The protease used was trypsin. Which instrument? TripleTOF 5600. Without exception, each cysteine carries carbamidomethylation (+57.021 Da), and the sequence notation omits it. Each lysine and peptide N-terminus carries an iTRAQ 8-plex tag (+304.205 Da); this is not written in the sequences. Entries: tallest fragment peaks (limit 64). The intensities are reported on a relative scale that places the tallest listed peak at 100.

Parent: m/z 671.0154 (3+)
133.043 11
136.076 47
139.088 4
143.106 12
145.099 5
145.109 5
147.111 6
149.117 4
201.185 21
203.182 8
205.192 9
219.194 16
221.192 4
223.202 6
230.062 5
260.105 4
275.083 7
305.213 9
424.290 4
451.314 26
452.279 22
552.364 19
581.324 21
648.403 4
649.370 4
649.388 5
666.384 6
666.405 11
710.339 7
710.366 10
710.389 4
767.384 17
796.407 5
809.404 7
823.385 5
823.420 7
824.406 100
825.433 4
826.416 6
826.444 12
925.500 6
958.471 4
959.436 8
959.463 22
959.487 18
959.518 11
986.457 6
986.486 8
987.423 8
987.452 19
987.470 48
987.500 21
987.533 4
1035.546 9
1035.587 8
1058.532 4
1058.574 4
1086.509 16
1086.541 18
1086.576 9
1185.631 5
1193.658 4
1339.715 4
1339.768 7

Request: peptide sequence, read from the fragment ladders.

The precursor ion at m/z 671.0154 carries charge 3+, so its neutral mass is 2010.024 Da.

y series, C-terminal residue first, counted from water plus a proton (19.018):
y1 451.314: +432.296 = K(+304.21)
y2 552.364: +101.050 = T
y3 666.405: +114.041 = N
y4 826.444: +160.039 = C(+57.02)
y5 925.500: +99.056 = V
MH+ exceeds the last y ion by 1085.53, corresponding to an unread stretch

b ladder (N-terminus first), start = proton (1.007):
b1 452.279: +451.272 = F with the terminal +304.21
b2 581.324: +129.045 = E
b3 710.366: +129.042 = E
b4 767.384: +57.018 = G
b5 824.406: +57.022 = G
b6 987.470: +163.064 = Y
b7 1086.541: +99.071 = V

Spectrum assigned to FEEGGYVVCNTK (calc. 2010.034 Da).

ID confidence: 99%
Marked peaks: b5+ 824.41, b6+ 987.47, Y immonium 136.08, y1+ 451.31, b1+ 452.28, b2+ 581.32, y2+ 552.36, b7+ 1086.54, b4+ 767.38, y4+ 826.44, C(cam) immonium 133.04, y3+ 666.41, b3+ 710.37, whole tag 305.21, y4-NH3+ 809.40, y5+ 925.50, a5+ 796.41, y3-NH3+ 649.39, a1+ 424.29, int VC 260.11, y3-H2O+ 648.40